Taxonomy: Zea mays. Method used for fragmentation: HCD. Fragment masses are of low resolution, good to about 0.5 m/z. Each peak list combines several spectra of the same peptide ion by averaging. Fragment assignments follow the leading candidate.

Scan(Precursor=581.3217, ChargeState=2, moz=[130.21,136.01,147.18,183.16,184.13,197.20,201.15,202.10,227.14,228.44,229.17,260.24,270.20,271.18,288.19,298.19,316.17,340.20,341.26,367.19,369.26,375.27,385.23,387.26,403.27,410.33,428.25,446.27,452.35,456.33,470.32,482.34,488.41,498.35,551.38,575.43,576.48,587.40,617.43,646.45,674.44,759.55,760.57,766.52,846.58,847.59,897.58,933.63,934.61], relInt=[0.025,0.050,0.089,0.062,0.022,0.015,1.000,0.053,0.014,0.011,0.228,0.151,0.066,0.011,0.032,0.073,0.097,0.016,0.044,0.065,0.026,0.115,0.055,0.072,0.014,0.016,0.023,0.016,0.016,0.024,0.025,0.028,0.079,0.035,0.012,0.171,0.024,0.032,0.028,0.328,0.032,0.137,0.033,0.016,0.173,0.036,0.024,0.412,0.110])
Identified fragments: 147.18 = y1, 260.24 = y2, 375.27 = y3, 488.41 = y4, 575.43 = y5, 646.45 = y6, 759.55 = y7, 846.58 = y8, 933.63 = y9, 229.17 = b2, 316.17 = b3, 403.27 = b4, 587.40 = b6, 674.44 = b7, 130.21 = y1-NH3, 470.32 = y4-H2O, 298.19 = b3-H2O, 385.23 = b4-H2O, 498.35 = b5-H2O, 201.15 = a2, 288.19 = a3, 576.48 = y5 isotope, 760.57 = y7 isotope, 847.59 = y8 isotope, 934.61 = y9 isotope
Best match: DLSSLASIDLK
Confidence in the match: 0.99
PTMs: none | Chemical formula: C50H88N12O19 | Matched intensity: 83% | Order not shown by the fragments: D1-L2